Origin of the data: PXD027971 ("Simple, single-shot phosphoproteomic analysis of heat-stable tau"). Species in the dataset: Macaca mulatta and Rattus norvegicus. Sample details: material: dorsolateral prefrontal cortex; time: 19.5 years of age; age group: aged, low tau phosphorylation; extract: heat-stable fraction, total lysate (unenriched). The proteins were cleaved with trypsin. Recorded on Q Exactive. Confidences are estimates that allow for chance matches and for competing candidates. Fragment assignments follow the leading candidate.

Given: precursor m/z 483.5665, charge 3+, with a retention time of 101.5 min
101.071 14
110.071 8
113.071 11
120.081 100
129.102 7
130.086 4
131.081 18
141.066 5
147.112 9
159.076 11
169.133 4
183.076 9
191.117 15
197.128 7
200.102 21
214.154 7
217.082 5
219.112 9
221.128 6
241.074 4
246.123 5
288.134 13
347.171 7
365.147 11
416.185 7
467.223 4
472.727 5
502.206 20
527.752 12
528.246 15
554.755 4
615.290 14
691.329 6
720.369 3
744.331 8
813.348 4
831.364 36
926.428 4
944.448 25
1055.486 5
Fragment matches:
y1 +K 147.11
y3 +CD 365.15
y3++ 183.08
y4 +H 502.21
y5 +L 615.29
y6 +E 744.33
y7 +S 831.36
y7++ 416.19
y8 +L 944.45
y8++ 472.73
b2 +GT 159.08
y1-H2O 129.10
y1-NH3 130.09
y7-H2O 813.35
y8-H2O 926.43
y9-NH3 1055.49
y9-H2O++ 527.75
y9-NH3++ 528.25
b2-H2O 141.07
b3-H2O 288.13
a2 131.08
int FA-CO 191.12
int AQ 200.10
int SE 217.08
int FA 219.11
int HC 241.07
int FAQ 347.17
int SELH 467.22
imm. Q 101.07
imm. H 110.07
imm. F 120.08
Ranking:
#1 GTFAQLSELHCDK (99%)
Chemical formula: C62H97N17O21S
Bond coverage: 8 of 12
Observed mass: 1447.678 Da
Residues whose order the peaks leave open: G1-T2, F3-Q5, C11-D12